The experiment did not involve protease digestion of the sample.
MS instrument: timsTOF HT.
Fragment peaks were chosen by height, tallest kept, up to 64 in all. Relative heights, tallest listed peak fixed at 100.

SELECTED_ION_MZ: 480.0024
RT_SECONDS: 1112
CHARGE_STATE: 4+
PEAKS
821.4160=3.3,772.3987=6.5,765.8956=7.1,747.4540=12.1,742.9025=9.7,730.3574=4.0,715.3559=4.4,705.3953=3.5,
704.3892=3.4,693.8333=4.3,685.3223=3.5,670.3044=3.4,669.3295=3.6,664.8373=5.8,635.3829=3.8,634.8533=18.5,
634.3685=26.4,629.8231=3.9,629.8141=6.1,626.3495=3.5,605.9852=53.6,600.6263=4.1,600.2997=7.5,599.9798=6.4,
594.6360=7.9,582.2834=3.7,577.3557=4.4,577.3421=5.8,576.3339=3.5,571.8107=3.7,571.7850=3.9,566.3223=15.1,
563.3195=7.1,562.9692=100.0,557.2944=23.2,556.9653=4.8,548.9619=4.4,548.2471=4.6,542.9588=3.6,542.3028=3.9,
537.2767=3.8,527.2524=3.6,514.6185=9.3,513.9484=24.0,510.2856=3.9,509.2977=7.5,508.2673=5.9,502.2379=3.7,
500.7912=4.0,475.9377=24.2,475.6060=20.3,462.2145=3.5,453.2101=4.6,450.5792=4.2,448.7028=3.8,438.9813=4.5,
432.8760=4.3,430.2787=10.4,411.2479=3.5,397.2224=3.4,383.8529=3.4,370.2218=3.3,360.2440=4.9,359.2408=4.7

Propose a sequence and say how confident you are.
1) TEFDRHNNRIGFALAR (very strong)

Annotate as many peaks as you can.
y3 359.24, y4 430.28, y12+++ 475.61, y12+++ iso1 475.94, y9-NH3++ 500.79, y9++ 509.30, y13+++ 513.95, int. EFDR 548.25, y14+++ 562.97, y10++ 566.32, y5 577.34, y15+++ 605.99, y6 634.37, y11++ 634.85, y12-NH3++ 704.39, y7 747.45